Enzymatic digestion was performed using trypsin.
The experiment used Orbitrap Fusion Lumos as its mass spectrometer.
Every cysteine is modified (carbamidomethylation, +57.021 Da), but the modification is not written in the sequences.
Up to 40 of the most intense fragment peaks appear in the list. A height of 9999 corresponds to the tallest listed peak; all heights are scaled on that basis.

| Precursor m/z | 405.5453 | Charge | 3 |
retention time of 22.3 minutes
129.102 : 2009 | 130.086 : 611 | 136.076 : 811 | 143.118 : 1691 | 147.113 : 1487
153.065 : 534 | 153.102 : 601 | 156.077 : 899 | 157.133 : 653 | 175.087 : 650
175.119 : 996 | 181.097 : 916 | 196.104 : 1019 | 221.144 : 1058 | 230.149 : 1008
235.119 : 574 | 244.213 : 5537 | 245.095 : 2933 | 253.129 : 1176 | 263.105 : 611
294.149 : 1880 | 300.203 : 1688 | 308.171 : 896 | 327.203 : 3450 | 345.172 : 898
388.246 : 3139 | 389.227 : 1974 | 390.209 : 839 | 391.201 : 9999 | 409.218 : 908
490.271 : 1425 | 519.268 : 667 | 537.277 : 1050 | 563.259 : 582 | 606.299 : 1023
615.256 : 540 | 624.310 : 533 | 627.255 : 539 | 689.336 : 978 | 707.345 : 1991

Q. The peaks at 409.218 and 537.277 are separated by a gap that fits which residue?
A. The peaks are 128.059 apart, matching glutamine (Q) with residue mass 128.059.

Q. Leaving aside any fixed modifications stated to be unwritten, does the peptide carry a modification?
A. Modified: yes (oxidation on M10).

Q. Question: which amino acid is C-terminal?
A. Lysine, i.e. K.

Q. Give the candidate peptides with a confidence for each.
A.
1) GIHTQSTVPM(ox)K: 99%

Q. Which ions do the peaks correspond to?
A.
129.102: y1-H2O
130.086: y1-NH3
143.118: a2
147.113: y1
153.102: b2-H2O
196.104: y3 2+
230.149: y2-CH4SO
245.095: PM(ox) internal
294.149: y2
308.171: b3
327.203: y3-CH4SO
391.201: y3
409.218: b4
490.271: y4
519.268: b5-H2O
537.277: b5
606.299: b6-H2O
624.310: b6
707.345: b7-H2O

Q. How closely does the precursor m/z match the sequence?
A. The calculated m/z equals 405.5448; accordingly, the error equals +1.3 ppm.

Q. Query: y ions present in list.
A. y1, y2, y3 and y4.

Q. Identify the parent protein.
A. F-BAR domain-containing protein (EHI_105210, C4M126), residues 45 to 55.